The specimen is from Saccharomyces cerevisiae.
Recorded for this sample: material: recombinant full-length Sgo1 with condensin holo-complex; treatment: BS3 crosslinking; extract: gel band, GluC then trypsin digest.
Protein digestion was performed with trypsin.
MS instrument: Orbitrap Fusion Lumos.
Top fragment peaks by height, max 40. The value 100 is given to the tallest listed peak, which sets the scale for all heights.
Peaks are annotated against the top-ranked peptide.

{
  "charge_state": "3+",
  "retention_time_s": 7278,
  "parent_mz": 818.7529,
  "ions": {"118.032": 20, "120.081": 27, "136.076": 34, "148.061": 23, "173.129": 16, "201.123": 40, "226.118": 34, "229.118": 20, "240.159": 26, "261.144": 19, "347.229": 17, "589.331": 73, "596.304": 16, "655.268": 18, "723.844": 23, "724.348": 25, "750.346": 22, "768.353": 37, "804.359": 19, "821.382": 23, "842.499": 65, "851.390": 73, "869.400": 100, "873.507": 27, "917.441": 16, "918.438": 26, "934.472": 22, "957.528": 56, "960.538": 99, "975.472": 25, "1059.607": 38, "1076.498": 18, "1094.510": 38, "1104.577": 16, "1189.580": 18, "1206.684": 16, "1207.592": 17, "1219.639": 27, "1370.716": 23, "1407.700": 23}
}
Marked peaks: 120.081 imm F, 136.076 imm Y, 842.499 y8, 957.528 y9, 1370.716 y13
Sequences that fit:
1) C[Carbamidomethyl]ITAFQSYIGENIDPLVELSGK (uncertain, 60%)
2) something else (uncertain, 40%)